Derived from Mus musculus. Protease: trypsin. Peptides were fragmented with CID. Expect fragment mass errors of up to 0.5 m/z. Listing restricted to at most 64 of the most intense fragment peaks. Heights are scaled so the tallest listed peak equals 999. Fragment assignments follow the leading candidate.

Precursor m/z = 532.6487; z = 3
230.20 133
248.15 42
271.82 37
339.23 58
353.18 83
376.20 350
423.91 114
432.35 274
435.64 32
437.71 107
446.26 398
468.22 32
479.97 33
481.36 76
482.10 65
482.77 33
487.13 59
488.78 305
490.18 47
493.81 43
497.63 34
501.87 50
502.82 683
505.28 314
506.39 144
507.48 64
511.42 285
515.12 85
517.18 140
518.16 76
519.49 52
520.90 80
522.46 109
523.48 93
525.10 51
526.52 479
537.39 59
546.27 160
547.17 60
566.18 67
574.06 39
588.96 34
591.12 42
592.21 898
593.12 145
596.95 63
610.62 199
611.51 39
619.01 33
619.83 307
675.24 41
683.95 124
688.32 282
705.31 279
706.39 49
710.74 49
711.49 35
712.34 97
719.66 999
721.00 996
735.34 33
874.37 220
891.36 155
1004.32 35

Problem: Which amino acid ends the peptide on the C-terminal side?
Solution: Lysine [K].

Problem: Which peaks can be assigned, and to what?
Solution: y1 = 376.20 | y2 = 505.28 | y3 = 592.21 | b6^2+ = 502.82 | b7^2+ = 546.27 | b8^2+ = 610.62 | y2-H2O = 487.13 | b2-NH3 = 468.22 | y4^2+ or b4^2+ = 353.18 | y5^2+ or b5^2+ = 446.26 | y4-NH3 or b4-NH3 = 688.32 | y4 or b4 = 705.31 | y5-NH3 or b5-NH3 = 874.37 | y5 or b5 = 891.36 | p-H2O^3+ = 526.52 | y2 iso1 = 506.39 | y3 iso1 = 593.12

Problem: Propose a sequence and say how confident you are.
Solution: [TMT6plex]-RVGYWLSEK[TMT6plex] [0.99]

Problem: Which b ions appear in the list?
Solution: b6, b7 and b8.

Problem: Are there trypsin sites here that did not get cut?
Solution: Uncut after R1; total 1.

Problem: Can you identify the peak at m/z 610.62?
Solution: At m/z 610.62 the ion is b8^2+, which denotes the first 8 residues (RVGYWLSE), charge 2+.

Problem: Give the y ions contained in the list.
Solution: y1, y2 and y3.